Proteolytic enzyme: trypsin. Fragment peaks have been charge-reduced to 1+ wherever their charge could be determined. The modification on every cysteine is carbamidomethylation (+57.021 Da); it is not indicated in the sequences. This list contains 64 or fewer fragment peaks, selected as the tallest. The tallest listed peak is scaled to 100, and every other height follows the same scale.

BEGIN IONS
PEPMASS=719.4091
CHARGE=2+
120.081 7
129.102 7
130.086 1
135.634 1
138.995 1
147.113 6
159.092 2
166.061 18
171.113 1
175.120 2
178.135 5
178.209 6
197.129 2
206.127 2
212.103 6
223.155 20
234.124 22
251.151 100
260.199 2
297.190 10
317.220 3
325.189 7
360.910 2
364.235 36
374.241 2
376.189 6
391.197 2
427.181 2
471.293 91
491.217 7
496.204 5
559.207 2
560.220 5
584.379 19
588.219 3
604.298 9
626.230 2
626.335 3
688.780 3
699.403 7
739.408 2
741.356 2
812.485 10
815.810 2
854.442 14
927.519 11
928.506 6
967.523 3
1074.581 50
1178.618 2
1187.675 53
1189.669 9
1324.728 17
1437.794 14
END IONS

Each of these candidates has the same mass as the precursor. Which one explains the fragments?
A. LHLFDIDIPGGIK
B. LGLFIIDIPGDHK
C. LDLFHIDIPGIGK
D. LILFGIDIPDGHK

Best fit: A
Matched b and y fragment ions: 19 for A, 4 for B, 12 for C and 3 for D.

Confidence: 99%
Peak identities: 147.11: y1; 260.20: y2; 317.22: y3; 374.24: y4; 471.29: y5; 584.38: y6; 699.40: y7; 812.49: y8; 927.52: y9; 1074.58: y10; 1187.68: y11; 1324.73: y12; 251.15: b2; 364.24: b3; 626.34: b5; 739.41: b6; 854.44: b7; 967.52: b8; 1178.62: b11; 129.10: y1-H2O; 130.09: y1-NH3; 223.16: a2; 171.11: internal GI; 212.10: internal PGG; 325.19: internal IPGG; 376.19: internal LFD; 491.22: internal FDID; 120.08: F immonium